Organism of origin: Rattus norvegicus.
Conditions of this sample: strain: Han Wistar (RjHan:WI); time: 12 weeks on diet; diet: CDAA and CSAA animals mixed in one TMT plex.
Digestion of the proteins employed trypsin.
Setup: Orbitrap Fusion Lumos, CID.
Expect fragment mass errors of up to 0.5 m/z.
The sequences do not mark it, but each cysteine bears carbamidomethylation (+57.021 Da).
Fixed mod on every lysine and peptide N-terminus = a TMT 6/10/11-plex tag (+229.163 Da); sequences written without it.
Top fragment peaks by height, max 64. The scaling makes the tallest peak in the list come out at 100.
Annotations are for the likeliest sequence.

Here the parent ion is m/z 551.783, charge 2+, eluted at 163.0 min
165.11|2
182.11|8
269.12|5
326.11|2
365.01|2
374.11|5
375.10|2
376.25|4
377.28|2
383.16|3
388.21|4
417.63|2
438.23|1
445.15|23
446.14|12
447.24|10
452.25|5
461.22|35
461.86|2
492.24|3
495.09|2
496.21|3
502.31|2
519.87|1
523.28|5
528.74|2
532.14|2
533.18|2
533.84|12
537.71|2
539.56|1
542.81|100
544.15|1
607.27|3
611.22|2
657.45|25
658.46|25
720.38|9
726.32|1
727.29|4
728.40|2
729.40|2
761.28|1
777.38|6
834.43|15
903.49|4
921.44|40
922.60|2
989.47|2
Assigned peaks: y1 = 182.11 | y2 = 269.12 | y3 = 326.11 | y4 = 383.16 | y5 = 496.21 | b2 = 492.24 | b3 = 607.27 | b4 = 720.38 | b5 = 777.38 | b6 = 834.43 | b7 = 921.44 | b7-H2O = 903.49 | parent-H2O^2+ = 542.81 | b7 isotope = 922.60
Shortlist:
1. YVDLGGSY, 0.99
PTMs: only the fixed ones; Matched intensity: 50%; Bond coverage: 6 of 7; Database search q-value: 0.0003; Protein match: Amine oxidase [flavin-containing] B (Maob, P19643); Location: 53-60; Protein's organism: Rattus norvegicus; Precursor neutral mass: 1101.551 Da; Order taken from the database: Y1-V2